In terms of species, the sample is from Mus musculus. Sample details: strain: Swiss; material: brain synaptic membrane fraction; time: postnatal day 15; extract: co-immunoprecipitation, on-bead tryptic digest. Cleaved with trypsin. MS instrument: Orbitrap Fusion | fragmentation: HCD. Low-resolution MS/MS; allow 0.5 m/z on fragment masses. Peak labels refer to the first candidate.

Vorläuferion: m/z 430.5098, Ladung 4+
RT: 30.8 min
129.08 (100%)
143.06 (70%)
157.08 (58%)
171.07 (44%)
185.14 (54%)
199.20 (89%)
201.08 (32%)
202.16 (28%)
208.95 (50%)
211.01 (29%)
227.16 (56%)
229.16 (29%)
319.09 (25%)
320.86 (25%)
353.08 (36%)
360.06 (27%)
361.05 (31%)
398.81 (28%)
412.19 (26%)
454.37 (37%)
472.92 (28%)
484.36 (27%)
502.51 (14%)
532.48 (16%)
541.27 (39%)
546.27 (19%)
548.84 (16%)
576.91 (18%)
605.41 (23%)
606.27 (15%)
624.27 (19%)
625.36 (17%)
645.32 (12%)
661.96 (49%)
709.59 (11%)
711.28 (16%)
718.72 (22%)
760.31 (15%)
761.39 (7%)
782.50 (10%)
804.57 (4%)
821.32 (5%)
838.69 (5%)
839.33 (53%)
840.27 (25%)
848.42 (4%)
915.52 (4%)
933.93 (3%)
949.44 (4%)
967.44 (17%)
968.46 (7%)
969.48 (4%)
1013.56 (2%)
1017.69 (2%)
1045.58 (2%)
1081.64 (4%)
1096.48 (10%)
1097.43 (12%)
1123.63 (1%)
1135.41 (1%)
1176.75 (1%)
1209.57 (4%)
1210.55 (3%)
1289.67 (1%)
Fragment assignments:
mz,ion
319.09,y3 +TAK
624.27,y6 +PHA
711.28,y7 +S
782.50,y8 +A
839.33,y9 +G
967.44,y10 +K
484.36,y10++
1096.48,y11 +E
1209.57,y12 +L
661.96,y13++ +L
718.72,y14++ +L
171.07,b2 +VA
199.20,b4++ +LL
129.08,y1-H2O
201.08,y2-NH3
821.32,y9-H2O
949.44,y10-H2O
143.06,a2
548.84,y11++ or b11++
605.41,y12++ or b6-H2O
840.27,y9 isotope
968.46,y10 isotope
1210.55,y12 isotope
Best hit: VALLLLEKGASPHATAK
Assignment confidence: secure
Mods: none | Elemental formula: C78H135N21O22 | Backbone bonds with an ion: 11 of 16 | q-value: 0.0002 | Source protein: Ankyrin-2 (Ank2, Q8C8R3) | Position in protein: 611-627 | Taxon: Mus musculus | Precursor neutral mass: 1718.010 Da | Residues whose order the peaks leave open: V1-A2, P12-A14, T15-K17